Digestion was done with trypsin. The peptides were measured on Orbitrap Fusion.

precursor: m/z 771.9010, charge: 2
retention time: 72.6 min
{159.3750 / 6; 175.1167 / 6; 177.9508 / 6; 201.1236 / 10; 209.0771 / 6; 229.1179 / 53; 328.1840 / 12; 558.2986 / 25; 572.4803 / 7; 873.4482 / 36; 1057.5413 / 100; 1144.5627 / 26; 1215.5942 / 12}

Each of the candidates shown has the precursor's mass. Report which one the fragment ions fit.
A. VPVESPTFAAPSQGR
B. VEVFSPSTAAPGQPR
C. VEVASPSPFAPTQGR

C: VEVASPSPFAPTQGR. b and y ions matched in the spectrum: 1 for A, 4 for B and 8 for C.

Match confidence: 0.99
Matched peaks: y10 at 1057.5413 | b2 at 229.1179 | y8 at 873.4482 | y11 at 1144.5627 | y5 at 558.2986 | b3 at 328.1840 | y12 at 1215.5942 | a2 at 201.1236 | y1 at 175.1167